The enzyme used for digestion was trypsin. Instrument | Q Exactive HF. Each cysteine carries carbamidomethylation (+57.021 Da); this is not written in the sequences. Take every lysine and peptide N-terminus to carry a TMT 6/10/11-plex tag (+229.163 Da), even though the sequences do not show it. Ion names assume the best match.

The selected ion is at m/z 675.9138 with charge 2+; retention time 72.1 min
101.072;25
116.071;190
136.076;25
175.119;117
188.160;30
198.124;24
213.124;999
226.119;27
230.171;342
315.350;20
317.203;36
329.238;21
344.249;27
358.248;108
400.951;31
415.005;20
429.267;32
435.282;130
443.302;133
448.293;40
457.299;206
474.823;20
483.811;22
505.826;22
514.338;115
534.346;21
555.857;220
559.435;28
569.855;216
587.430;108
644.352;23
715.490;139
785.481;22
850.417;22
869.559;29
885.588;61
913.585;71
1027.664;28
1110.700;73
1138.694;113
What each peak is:
y1 116.071
y2 213.124
b1 587.430
b2 715.490
b4 913.585
b4(2+) 457.299
b5(2+) 505.826
b6 1138.694
b6(2+) 569.855
b4-H2O(2+) 448.293
a1 559.435
a6 1110.700
internal-QP-CO 198.124
internal-QP 226.119
Imm-Q 101.072
whole tag 230.171
Leading candidate: KQPTPQPP
ID confidence: 99%
Molecular formula: C56[13C]8H105N13[15N]2O16
Calculated mass: 1349.8073 Da
Matched intensity: 67%
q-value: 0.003
Order not fixed by the main ion series: P3-T4